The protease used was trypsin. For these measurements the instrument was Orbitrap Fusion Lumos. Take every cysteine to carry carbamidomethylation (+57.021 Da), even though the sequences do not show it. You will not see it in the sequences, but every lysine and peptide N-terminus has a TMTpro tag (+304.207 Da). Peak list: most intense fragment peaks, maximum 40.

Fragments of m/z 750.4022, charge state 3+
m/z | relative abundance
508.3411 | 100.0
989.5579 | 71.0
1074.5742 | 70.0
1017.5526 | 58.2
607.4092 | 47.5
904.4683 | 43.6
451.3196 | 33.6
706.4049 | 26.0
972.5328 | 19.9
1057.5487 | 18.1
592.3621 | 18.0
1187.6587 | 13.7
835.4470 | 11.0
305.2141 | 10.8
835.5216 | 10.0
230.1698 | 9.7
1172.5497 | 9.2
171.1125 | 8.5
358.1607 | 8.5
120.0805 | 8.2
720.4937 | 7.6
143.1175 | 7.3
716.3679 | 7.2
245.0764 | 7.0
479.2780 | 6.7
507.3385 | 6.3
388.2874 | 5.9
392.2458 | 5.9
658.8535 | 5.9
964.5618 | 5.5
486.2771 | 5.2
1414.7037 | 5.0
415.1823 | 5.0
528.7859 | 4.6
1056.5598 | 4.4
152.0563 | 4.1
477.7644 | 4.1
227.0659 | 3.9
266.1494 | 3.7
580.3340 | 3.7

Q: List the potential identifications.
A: SSLNES(ph)LGLEDLVGK
Chance of being right: 0.99
Close rivals: none found

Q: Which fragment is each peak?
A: 508.3411 y2, 1074.5742 b8-H3PO4, 1017.5526 b7-H3PO4, 607.4092 y3, 904.4683 b6-H3PO4, 451.3196 y1, 706.4049 b4, 592.3621 b3, 1187.6587 b9-H3PO4, 835.4470 b5, 305.2141 tag ion, 835.5216 y5, 1172.5497 b8, 171.1125 internal-LG, 358.1607 internal-LED, 720.4937 y4, 143.1175 internal-LG-CO, 245.0764 internal-ED, 479.2780 b2, 392.2458 b1, 964.5618 y6, 415.1823 internal-GLED, 227.0659 internal-ED-H2O

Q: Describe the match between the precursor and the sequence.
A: theoretical_mz=750.4022; error=-0.1 ppm.

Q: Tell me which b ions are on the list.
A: b1, b2, b3, b4, b5 and b8.

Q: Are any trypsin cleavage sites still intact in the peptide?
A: There are none.

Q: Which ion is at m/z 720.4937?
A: The identity of the m/z 720.4937 peak is y4: the last 4 residues (LVGK), charge 1+.